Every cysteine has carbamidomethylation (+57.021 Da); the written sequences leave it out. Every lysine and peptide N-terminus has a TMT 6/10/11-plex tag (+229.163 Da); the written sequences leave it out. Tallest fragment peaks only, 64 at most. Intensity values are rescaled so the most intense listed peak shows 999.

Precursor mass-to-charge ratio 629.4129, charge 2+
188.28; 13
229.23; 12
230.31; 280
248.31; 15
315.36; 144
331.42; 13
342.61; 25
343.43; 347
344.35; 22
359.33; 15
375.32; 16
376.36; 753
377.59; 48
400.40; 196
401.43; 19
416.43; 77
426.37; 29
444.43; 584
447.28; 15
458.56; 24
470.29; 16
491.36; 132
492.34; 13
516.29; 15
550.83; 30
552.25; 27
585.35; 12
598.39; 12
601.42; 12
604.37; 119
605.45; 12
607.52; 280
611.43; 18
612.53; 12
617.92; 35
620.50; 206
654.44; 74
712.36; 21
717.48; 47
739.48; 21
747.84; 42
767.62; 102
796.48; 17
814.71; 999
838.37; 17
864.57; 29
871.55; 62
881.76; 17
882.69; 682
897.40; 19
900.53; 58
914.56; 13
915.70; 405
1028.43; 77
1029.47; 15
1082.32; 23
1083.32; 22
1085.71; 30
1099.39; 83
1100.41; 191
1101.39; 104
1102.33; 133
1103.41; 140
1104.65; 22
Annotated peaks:
mz,ion
814.71,y5
376.36,y1
882.69,b6
444.43,b2
915.70,y6
343.43,b1
620.50,parent-18(2+)
315.36,a1
491.36,y2
604.37,y3
767.62,b5
416.43,a2
654.44,b4
717.48,y4
864.57,b6-18
426.37,b2-18
458.56,y6(2+)
492.34,y2 isotope
605.45,y3 isotope
Candidate: LTPLLDK
Reliability: high
PTMs: only the fixed ones
Backbone bonds with an ion: 6 of 6
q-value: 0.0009
Protein's organism: Homo sapiens
Observed mass: 1256.811 Da
Stretches of unproven order: none

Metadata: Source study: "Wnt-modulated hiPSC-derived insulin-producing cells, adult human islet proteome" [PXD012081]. The sample under study is from Homo sapiens. Recorded for this sample: run type: fraction series; material: hiPSC-derived pancreatic endocrine cells and adult pancreatic islets (mixed in TMT pool); extract: basic pH reversed-phase peptide fraction. Proteins were subjected to digestion with trypsin. Tandem mass spectra were obtained on Orbitrap Fusion by means of CID fragmentation. The fragment scans are low resolution (about ±0.5 m/z).